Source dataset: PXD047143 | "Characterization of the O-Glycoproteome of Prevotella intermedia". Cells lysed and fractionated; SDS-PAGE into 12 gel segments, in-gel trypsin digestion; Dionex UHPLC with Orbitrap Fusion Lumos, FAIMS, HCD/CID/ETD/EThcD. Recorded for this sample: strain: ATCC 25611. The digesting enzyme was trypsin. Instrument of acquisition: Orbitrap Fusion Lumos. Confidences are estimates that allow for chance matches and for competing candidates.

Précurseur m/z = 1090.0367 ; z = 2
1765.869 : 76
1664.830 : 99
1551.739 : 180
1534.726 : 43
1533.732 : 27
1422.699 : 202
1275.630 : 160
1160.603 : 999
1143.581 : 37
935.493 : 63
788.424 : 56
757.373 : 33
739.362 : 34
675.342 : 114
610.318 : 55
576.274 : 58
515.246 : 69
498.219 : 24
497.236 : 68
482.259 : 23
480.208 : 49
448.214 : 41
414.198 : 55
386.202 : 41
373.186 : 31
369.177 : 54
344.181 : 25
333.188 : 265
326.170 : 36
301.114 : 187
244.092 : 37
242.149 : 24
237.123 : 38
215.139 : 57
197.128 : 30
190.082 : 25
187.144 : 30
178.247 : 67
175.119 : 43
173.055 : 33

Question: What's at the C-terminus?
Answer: Arginine (R).

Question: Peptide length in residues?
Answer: Peptide length = 19 residues.

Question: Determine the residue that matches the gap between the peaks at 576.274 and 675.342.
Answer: Here the gap is 99.068, a match for valine (V) with its residue mass of 99.068.

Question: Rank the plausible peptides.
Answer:
* GDQLTLEFDPQFIVQDGTR	99%

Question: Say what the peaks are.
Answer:
173.055,b2
175.119,y1
187.144,internal LT-28
197.128,internal LT-18
215.139,internal LT
242.149,internal QL
244.092,internal DQ
301.114,b3
326.170,internal TLE-18
333.188,y3
344.181,internal TLE
373.186,internal PQF
386.202,a4
414.198,b4
448.214,y4
497.236,b5-18
498.219,b5-17
515.246,b5
576.274,y5
610.318,b6-18
675.342,y6
739.362,b7-18
757.373,b7
788.424,y7
935.493,y8
1143.581,y10-17
1160.603,y10
1275.630,y11
1422.699,y12
1533.732,y13-18
1534.726,y13-17
1551.739,y13
1664.830,y14
1765.869,y15